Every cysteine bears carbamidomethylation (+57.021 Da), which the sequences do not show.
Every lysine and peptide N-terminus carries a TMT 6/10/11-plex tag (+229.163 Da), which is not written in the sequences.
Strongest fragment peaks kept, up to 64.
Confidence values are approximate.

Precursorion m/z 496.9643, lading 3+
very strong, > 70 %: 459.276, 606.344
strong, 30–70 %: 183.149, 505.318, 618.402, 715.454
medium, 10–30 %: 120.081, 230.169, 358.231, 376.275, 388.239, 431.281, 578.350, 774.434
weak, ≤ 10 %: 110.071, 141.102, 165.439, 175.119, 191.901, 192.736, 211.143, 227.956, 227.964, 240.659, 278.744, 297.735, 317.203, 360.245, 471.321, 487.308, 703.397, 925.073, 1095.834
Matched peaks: 376.275 (y1 +K), 505.318 (y2 +E), 618.402 (y3 +I), 715.454 (y4 +P), 358.231 (y4 2+), 317.203 (b1 +S), 388.239 (b2 +A), 459.276 (b3 +A), 606.344 (b4 +F), 703.397 (b5 +P), 774.434 (b6 +A), 487.308 (y2-H2O), 360.245 (a2), 431.281 (a3), 578.350 (a4), 183.149 (internal PI-CO), 211.143 (internal PI), 120.081 (imm(F)), 230.169 (whole tag)
Leading candidate: SAAFPAPIEK [99%]
Mods: only the fixed ones
Chemical formula: C64[13C]8H115N13[15N]2O18
Calculated mass: 1487.8754 Da
Error: -2.9 ppm
Intensity explained: 89%
Backbone bonds with an ion: 9 of 9
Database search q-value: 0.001
Neutral mass: 1487.871 Da
Termini: one end was not made by the enzyme
Order not fixed by the main ion series: none

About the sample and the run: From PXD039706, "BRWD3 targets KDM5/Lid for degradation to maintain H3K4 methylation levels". Species of origin: Drosophila melanogaster. Sample details: material: embryos; time: 18-24 h after egg laying; extract: anti-HA immunoprecipitation; mixed conditions: BRWD3-HA IP and Oregon-R control IP, 3 replicates each. Proteolysis was carried out with trypsin. Spectra from Orbitrap Fusion, fragmentation method HCD.